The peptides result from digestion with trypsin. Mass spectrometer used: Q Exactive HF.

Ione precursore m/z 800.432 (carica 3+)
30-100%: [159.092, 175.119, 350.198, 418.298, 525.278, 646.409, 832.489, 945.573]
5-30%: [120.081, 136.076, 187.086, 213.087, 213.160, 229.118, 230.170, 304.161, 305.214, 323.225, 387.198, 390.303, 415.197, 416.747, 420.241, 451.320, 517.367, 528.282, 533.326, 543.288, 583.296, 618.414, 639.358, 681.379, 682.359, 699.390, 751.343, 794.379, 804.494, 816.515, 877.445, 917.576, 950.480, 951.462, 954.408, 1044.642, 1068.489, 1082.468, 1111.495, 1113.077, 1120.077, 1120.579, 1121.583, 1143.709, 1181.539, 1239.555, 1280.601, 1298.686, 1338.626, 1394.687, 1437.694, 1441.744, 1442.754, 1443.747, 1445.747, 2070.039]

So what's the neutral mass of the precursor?
2398.274 Da, where the mass equals 3 times (m/z − 1.00728).

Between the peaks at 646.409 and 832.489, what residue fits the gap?
Gap of 186.080 observed, consistent with residue mass 186.079 for tryptophan (W).

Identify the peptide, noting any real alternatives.
(+304.21)-LVEWIVVQC(+57.02)GPDVGRPDR, 99%

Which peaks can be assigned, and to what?
imm. W: 159.092
y1: 175.119
PD internal: 213.087
IV internal: 213.160
VE internal: 229.118
cleaved tag: 305.214
y6^2: 350.198
y3: 387.198
a1: 390.303
VEW internal: 415.197
b1: 418.298
b2: 517.367
PDVGR internal: 525.278
VEWI internal: 528.282
y5-NH3: 583.296
a3: 618.414
b3: 646.409
y6-H2O: 681.379
y6-NH3: 682.359
y6: 699.390
a4: 804.494
b4: 832.489
y15^2: 877.445
a5: 917.576
b5: 945.573
y9-H2O: 950.480
y9-NH3: 951.462
b6: 1044.642
y10-NH3: 1111.495
b7: 1143.709
y11-NH3: 1239.555
y12-NH3: 1338.626
y13-NH3: 1437.694

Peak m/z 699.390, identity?
Peak m/z 699.390 -> y6: the last 6 residues (VGRPDR), charge 1+.

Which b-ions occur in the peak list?
b1, b2, b3, b4, b5, b6 and b7.

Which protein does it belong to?
Transgelin (Tagln, P37804), residues 30 to 47.

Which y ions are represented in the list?
y1, y3, y6 and y15.